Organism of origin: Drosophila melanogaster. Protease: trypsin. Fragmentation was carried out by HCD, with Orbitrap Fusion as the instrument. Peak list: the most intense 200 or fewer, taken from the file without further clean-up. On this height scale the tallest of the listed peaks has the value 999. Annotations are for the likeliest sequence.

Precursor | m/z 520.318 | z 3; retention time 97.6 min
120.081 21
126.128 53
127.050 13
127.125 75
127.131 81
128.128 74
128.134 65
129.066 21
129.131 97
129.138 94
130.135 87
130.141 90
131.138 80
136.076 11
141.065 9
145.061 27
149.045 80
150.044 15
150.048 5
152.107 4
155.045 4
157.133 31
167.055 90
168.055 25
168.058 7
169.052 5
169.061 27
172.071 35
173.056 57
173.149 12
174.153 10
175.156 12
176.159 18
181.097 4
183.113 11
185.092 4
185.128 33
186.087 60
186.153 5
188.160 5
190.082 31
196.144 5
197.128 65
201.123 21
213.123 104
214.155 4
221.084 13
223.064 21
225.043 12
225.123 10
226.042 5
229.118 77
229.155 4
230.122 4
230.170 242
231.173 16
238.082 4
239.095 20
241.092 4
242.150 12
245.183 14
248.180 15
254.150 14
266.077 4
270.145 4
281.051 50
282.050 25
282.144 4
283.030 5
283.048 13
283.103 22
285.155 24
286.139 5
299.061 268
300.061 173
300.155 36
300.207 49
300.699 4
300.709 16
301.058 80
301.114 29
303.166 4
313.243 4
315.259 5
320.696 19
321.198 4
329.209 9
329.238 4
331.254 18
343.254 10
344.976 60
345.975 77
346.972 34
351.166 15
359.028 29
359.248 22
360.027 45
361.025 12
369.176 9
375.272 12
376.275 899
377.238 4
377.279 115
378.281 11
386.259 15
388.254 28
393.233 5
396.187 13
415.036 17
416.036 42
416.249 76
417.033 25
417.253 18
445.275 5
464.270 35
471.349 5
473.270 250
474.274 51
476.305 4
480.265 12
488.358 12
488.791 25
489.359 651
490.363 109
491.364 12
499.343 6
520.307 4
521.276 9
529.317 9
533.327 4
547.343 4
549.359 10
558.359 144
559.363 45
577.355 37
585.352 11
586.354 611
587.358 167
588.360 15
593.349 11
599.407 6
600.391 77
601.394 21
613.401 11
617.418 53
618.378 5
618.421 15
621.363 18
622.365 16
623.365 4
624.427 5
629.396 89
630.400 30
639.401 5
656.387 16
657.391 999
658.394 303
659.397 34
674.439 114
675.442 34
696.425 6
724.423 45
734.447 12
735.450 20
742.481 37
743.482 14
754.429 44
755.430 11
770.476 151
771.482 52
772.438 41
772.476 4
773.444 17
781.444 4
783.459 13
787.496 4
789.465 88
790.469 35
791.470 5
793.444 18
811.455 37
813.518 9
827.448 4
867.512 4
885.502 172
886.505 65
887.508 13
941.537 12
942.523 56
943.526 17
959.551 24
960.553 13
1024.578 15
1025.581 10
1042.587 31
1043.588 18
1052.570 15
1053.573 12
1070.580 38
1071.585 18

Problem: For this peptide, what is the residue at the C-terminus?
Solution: Lysine, written K.

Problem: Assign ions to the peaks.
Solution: y1 +K(+229.16) 376.275, y2 +L 489.359, y2++ 245.183, y3 +Q 617.418, y4 +G 674.439, y5 +D 789.465, b1 +(+229.16)-W 416.249, b2 +G 473.270, b3 +L 586.354, b4 +A 657.391, b5 +L 770.476, b6 +D 885.502, b7 +G 942.523, b8 +Q 1070.580, y1-NH3 359.248, y2-H2O 471.349, y3-H2O 599.407, y3-NH3 600.391, y3-NH3++ 300.699, y4-NH3++ 329.209, y5-NH3 772.438, b8-H2O 1052.570, a1 388.254, a2 445.275, a3 558.359, a4 629.396, a5 742.481, a8 1042.587, internal-DG-CO 145.061, internal-LA-CO 157.133, internal-DG 173.056, internal-LA 185.128, internal-GQ 186.087, internal-LD-CO 201.123, internal-QL-CO 214.155, internal-LD 229.118, internal-QL 242.150, internal-LDG 286.139, internal-ALD 300.155, internal-DGQ 301.114, intact tag 230.170, tag reporter 126.128, tag reporter 127.125, tag reporter 127.131, tag reporter 128.128, tag reporter 128.134, tag reporter 129.131, tag reporter 129.138, tag reporter 130.135, tag reporter 130.141, tag reporter 131.138, internal-LD iso1 230.122, intact tag iso1 231.173, y1 iso1 377.279, y1 iso2 378.281, b1 iso1 417.253, b2 iso1 474.274, y2 iso1 490.363, y2 iso2 491.364, a3 iso1 559.363, b3 iso1 587.358, b3 iso2 588.360, y3-NH3 iso1 601.394, y3 iso1 618.421, a4 iso1 630.400, b4 iso1 658.394, b4 iso2 659.397, y4 iso1 675.442, a5 iso1 743.482, b5 iso1 771.482, y5-NH3 iso1 773.444, y5 iso1 790.469, y5 iso2 791.470, b6 iso1 886.505, b6 iso2 887.508, b7 iso1 943.526, a8 iso1 1043.588, b8-H2O iso1 1053.573, b8 iso1 1071.585

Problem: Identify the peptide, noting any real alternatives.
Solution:
- (+229.16)-WGLALDGQLK(+229.16) (secure)

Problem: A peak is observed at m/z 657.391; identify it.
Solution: m/z: 657.391 | Ion: b4 | Description: the first 4 residues (WGLA), charge 1+

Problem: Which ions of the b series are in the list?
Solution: b1, b2, b3, b4, b5, b6, b7 and b8.

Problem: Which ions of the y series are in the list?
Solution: y1, y2, y3, y4 and y5.